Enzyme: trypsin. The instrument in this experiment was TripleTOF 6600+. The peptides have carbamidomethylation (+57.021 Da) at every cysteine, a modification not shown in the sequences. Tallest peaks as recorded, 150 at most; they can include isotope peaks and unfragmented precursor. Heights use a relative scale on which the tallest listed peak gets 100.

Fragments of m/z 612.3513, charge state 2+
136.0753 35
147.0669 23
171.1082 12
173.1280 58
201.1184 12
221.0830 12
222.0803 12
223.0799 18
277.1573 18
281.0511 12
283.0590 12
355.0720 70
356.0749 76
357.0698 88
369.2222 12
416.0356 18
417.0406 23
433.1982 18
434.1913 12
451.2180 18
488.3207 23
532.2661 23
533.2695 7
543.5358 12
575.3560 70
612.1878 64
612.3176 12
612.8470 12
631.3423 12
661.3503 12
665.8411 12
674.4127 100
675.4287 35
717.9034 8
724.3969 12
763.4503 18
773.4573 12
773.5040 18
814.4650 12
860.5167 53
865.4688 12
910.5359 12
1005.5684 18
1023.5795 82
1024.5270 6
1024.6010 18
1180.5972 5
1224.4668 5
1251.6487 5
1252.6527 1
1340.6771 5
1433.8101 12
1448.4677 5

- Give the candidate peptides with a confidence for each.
  SIYSVVSLISR
Estimated confidence: 90%
Other contenders: SIYSVVSILSR (prob. 10%)
These differ only by I and L, which have the same mass.

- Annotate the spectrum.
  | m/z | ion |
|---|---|
| 488.3207 | y4 |
| 575.3560 | y5 |
| 674.4127 | y6 |
| 860.5167 | y8 |
| 1023.5795 | y9 |
| 451.2180 | b4 |
| 1005.5684 | y9-H2O |
| 532.2661 | b5-H2O |
| 631.3423 | b6-H2O |
| 173.1280 | a2 |
| 136.0753 | imm Y |
| 533.2695 | b5-H2O isotope |

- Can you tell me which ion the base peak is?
  The annotation at m/z 674.4127 is y6, which stands for the last 6 residues (VSLISR), charge 1+.